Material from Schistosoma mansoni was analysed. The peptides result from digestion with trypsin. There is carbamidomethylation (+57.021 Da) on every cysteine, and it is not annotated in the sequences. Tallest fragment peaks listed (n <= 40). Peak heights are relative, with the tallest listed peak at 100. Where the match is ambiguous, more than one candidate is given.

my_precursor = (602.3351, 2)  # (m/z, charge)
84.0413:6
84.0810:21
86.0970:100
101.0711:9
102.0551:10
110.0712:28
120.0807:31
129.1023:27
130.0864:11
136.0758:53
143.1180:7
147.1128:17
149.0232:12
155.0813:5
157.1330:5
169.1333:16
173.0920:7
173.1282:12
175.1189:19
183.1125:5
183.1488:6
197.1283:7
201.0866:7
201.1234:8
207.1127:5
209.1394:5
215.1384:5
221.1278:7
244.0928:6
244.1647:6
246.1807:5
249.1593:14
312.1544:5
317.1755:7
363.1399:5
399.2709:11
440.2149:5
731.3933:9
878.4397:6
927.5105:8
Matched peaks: y1 147.1128, y2 246.1807, y6 731.3933, y8 927.5105, y1-H2O 129.1023, y1-NH3 130.0864, a2 249.1593, internal-PV-CO 169.1333, internal-PV 197.1283, internal-DQ 244.0928, internal-PVD 312.1544, internal-PVDQ 440.2149, immonium K-NH3 84.0810, immonium L/I 86.0970, immonium Q 101.0711, immonium E 102.0551, immonium Y 136.0758
Rank 1: LYPVDQLEVK, 0.90
Monoisotopic mass: 1202.6547 Da | Error: +0.8 ppm | Share of listed intensity explained: 60% | Stretches of unproven order: L1-Y2, P3-V4, D5-E8